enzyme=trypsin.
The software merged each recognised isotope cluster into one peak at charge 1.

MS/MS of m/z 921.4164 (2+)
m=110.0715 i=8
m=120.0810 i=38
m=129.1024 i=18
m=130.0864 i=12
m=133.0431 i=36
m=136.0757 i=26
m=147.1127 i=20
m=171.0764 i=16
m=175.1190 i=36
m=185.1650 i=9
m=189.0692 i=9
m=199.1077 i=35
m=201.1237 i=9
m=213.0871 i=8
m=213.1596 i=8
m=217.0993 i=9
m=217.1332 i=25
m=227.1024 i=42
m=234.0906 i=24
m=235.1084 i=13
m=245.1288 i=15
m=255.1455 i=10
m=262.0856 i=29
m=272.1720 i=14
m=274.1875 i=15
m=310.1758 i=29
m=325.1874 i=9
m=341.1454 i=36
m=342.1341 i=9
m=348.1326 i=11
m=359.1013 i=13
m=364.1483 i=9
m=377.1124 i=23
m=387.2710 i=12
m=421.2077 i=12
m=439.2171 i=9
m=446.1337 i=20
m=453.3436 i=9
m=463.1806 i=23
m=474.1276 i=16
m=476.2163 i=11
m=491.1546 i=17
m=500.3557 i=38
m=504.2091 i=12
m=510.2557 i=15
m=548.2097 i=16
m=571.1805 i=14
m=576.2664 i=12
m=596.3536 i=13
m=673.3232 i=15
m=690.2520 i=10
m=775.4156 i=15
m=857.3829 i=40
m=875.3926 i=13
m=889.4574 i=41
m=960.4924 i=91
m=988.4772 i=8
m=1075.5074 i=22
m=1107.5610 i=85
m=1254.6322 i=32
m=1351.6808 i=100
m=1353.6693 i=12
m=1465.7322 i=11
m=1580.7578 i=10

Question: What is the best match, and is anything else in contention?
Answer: {"C[Carbamidomethyl]TDNPFFANC[Carbamidomethyl]DLIVR": 0.99}

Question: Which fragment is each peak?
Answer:
175.1190 → y1
274.1875 → y2
387.2710 → y3
500.3557 → y4
775.4156 → y6
889.4574 → y7
960.4924 → y8
1107.5610 → y9
1254.6322 → y10
1351.6808 → y11
1465.7322 → y12
1580.7578 → y13
262.0856 → b2
377.1124 → b3
491.1546 → b4
359.1013 → b3-H2O
474.1276 → b4-NH3
571.1805 → b5-NH3
133.0431 → a1
234.0906 → a2
185.1650 → int IV-CO
213.1596 → int IV
217.1332 → int PF-CO
245.1288 → int PF
120.0810 → imm F

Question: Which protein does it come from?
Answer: SFRICE_041448 (SFRICE_041448, A0A2H1WUW7, Spodoptera frugiperda), residues 6 to 20.

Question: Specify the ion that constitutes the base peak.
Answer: mz=1351.6808; ion=y11; description=the last 11 residues (PFFANCDLIVR), charge 1+